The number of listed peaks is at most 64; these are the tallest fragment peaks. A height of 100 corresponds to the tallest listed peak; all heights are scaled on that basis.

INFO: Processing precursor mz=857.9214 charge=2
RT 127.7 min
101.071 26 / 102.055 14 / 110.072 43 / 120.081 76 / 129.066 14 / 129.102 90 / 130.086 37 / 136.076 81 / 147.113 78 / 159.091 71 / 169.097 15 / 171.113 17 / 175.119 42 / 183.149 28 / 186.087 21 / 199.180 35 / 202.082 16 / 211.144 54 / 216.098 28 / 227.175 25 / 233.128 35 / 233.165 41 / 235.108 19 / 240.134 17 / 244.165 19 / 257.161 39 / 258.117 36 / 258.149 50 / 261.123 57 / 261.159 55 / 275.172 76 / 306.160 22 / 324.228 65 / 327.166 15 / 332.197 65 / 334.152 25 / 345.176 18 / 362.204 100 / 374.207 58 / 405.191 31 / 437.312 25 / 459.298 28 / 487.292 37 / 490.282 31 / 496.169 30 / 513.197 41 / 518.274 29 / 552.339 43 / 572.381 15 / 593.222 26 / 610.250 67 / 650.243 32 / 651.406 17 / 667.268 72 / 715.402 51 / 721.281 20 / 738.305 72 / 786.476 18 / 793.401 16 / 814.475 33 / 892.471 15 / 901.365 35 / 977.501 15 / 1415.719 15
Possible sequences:
- YPLLLDVYAGPC[Trioxidation]SQK, probable
Theoretical neutral mass: 1713.8284 Da | Mass error: -0.1 ppm | Backbone bonds with an ion: 12 of 14 | From protein: Dipeptidyl peptidase 4 (Dpp4, P28843) | Residues: 534-548 | Measured neutral mass: 1713.828 Da | Order not shown by the fragments: Y1-P2, L5-D6
Annotation: 362.204: y3, 129.102: y1-H2O, 136.076: Imm-Y, 147.113: y1, 275.172: y2, 738.305: y7, 667.268: y6, 610.250: y5, 324.228: int. PLL, 374.207: b3, 261.123: b2, 211.144: int. PL, 715.402: b6, 552.339: int. PLLLD, 513.197: y4, 257.161: y2-H2O, 487.292: b4, 130.086: y1-NH3, 901.365: y8, 233.128: a2, 199.180: int. LL-CO, 814.475: b7, 650.243: y6-NH3, 496.169: y4-NH3, 459.298: a4, 183.149: int. PL-CO, 216.098: int. SQ, 593.222: y5-NH3, 101.071: Imm-Q, 227.175: int. LL, 437.312: int. PLLL, 721.281: y7-NH3, 235.108: int. YA, 345.176: y3-NH3, 786.476: a7, 651.406: int. PLLLDV, 129.066: int. AG

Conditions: The sample under study is from Mus musculus. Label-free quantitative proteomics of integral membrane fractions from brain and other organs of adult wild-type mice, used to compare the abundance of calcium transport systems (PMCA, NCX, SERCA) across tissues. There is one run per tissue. Experimental condition: genotype: wild type; material: intestine; extract: integral membrane fraction (carbonate-extracted); time: adult. Proteins were subjected to digestion with trypsin.